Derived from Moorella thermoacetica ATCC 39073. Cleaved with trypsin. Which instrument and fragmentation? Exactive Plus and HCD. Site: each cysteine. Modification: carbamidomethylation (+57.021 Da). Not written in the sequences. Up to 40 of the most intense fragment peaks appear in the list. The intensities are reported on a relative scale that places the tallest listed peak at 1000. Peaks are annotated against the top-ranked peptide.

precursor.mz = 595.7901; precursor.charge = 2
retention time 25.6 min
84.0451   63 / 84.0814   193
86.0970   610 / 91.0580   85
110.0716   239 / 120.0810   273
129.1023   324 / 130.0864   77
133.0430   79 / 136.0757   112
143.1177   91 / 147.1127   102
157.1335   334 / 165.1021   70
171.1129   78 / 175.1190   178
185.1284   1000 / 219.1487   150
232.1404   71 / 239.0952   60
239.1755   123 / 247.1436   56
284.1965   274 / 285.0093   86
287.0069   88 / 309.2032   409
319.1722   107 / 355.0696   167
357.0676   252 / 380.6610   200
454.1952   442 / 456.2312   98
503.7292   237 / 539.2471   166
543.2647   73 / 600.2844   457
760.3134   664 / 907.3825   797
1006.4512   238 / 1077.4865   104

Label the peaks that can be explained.
y1	175.1190
y2	232.1404
y3	319.1722
y4	456.2312
y5	543.2647
y6	600.2844
y7	760.3134
y7^2	380.6610
y8	907.3825
y8^2	454.1952
y9	1006.4512
y9^2	503.7292
y10	1077.4865
y10^2	539.2471
b2	185.1284
b3	284.1965
a2	157.1335
internal AV-CO	143.1177
internal AV	171.1129
internal VF-CO	219.1487
internal VF	247.1436
L/I immonium	86.0970
H immonium	110.0716
F immonium	120.0810
C(cam) immonium	133.0430

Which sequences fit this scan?
IAVFCGSHSGR
Match probability: 0.99

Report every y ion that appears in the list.
y1, y2, y3, y4, y5, y6, y7, y8, y9 and y10.

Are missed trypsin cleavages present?
The peptide contains none.

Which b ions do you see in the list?
b2 and b3.

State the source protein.
Flavin reductase-like, FMN-binding protein (Moth_2205, Q2RGE5), residues 78 to 88; the same sequence is also encoded elsewhere (other genes: 1).